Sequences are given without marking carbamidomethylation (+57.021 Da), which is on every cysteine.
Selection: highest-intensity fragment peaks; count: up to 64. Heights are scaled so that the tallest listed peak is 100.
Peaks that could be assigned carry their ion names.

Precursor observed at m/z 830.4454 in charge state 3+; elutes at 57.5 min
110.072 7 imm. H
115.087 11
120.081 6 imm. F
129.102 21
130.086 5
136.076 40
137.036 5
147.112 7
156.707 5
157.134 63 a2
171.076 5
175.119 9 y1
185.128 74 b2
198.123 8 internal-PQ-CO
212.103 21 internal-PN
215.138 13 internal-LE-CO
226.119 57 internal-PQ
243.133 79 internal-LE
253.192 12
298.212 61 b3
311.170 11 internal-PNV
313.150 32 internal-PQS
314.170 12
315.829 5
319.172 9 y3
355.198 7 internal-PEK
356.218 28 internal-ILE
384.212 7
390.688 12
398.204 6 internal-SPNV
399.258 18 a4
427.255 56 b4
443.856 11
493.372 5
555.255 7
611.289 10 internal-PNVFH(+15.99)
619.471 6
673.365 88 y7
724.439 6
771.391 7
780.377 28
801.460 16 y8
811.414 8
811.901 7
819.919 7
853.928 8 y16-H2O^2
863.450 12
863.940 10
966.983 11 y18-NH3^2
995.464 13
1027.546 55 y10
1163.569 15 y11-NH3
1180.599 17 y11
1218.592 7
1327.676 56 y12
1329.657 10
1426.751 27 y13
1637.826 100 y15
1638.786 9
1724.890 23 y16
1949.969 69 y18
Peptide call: AILELPQSPNVFH(+15.99)PEKPSAVGSR
Certainty: 75%
Alternatives: another sequence or form, probability 25%

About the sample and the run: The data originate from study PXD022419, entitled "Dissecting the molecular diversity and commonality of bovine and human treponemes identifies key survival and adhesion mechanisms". Conditions of this sample: material: cell pellet. Digestion of the proteins employed trypsin. Acquisition instrument: Q Exactive.